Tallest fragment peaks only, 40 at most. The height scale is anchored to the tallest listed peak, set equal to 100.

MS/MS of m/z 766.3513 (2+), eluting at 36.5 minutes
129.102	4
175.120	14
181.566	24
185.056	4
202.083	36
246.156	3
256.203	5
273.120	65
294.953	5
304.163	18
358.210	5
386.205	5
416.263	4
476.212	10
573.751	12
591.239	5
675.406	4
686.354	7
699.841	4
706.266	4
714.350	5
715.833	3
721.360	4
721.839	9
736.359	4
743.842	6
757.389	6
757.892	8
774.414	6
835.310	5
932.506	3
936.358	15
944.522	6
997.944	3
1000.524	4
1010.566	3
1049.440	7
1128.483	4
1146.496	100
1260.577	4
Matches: {"SNALPLTEDDGDER": 0.99}
Modified residues: none | Formula: C61H98N18O28 | Error: +5.4 ppm | Backbone bonds with an ion: 11 of 13 | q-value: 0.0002 | From protein: GTPase-activating protein SAC7 (SAC7, P17121) | Species: Saccharomyces cerevisiae | Neutral mass: 1530.688 Da | Residues whose order the peaks leave open: S1-N2, G11-D12
Labelled peaks:
m/z 175.120: y1
m/z 304.163: y2
m/z 476.212: y4
m/z 591.239: y5
m/z 706.266: y6
m/z 835.310: y7
m/z 936.358: y8
m/z 1049.440: y9
m/z 1146.496: y10
m/z 573.751: y10^2
m/z 202.083: b2
m/z 273.120: b3
m/z 386.205: b4
m/z 1128.483: y10-H2O
m/z 185.056: b2-NH3
m/z 358.210: a4

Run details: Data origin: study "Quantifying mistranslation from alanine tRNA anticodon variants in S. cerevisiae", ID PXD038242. The sample is from Saccharomyces cerevisiae. Sample conditions: material: cells; medium: medium lacking leucine and uracil. The protease here was trypsin. Precursors were fragmented using HCD; instrument: Orbitrap Eclipse.